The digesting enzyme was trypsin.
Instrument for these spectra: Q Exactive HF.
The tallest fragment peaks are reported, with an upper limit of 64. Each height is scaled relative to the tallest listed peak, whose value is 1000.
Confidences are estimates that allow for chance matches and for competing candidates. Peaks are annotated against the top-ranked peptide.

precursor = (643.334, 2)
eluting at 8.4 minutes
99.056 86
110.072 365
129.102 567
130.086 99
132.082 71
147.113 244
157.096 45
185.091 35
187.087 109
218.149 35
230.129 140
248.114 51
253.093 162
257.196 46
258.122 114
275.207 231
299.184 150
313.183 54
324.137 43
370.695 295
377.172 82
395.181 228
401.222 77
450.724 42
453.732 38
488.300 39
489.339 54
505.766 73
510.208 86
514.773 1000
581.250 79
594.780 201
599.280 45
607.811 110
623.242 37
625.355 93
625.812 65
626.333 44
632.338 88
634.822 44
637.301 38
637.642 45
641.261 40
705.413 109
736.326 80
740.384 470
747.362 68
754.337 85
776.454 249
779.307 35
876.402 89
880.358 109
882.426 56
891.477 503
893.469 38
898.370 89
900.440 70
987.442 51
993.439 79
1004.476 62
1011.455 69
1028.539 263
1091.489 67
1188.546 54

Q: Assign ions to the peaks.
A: 514.773 -> y9²⁺ | 129.102 -> y1-H2O | 891.477 -> y8 | 110.072 -> imm. H | 1028.539 -> y9 | 776.454 -> y7 | 147.113 -> y1 | 275.207 -> y2 | 395.181 -> b3 | 253.093 -> int(HD) | 230.129 -> a2 | 258.122 -> b2 | 607.811 -> y10²⁺ | 705.413 -> y6 | 880.358 -> b8-H2O | 130.086 -> y1-NH3 | 898.370 -> b8 | 510.208 -> b4 | 377.172 -> b3-H2O | 993.439 -> b9-H2O | 581.250 -> b5 | 505.766 -> y9-H2O²⁺ | 1011.455 -> b9 | 489.339 -> y4 | 257.196 -> y2-H2O | 634.822 -> precursor-NH3²⁺ | 779.307 -> b7-H2O

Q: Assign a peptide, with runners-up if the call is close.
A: AWHDASETIKK
Confidence in the match: fairly confident